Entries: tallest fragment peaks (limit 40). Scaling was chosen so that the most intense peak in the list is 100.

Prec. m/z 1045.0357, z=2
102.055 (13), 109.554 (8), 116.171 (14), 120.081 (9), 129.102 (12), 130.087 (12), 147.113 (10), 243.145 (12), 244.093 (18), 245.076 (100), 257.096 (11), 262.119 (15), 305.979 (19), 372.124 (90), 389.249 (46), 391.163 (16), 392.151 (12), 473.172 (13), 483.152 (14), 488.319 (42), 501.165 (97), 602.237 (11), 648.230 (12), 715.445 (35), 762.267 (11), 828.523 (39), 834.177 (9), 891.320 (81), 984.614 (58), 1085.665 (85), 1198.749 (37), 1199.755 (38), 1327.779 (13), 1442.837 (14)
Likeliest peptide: C[Pyro-carbamidomethyl]LDEFNELTGVLNIVNKK
Estimated confidence: 0.75
Measured neutral mass: 2088.057 Da
Peaks accounted for: 102.055 [imm. E], 120.081 [imm. F], 129.102 [y1-H2O], 130.087 [y1-NH3], 147.113 [y1], 243.145 [int NK], 244.093 [int NE], 245.076 [int DE], 257.096 [b2], 262.119 [int FN], 372.124 [b3], 389.249 [y3], 391.163 [int EFN], 473.172 [a4], 483.152 [b4-H2O], 488.319 [y4], 501.165 [b4], 648.230 [b5], 715.445 [y6], 762.267 [b6], 828.523 [y7], 891.320 [b7], 984.614 [y9], 1085.665 [y10], 1198.749 [y11], 1199.755 [y11 isotope], 1327.779 [y12]

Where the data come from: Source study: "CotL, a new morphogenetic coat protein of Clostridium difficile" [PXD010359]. Sample species: Clostridioides difficile 630. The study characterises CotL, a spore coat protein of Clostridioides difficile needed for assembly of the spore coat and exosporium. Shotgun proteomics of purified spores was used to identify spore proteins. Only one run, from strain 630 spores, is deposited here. Recorded for this sample: strain: 630; material: spores; extract: total spore proteins, urea 8 M. Proteins were proteolysed with trypsin. The instrument was Q Exactive HF, and the fragmentation method was HCD.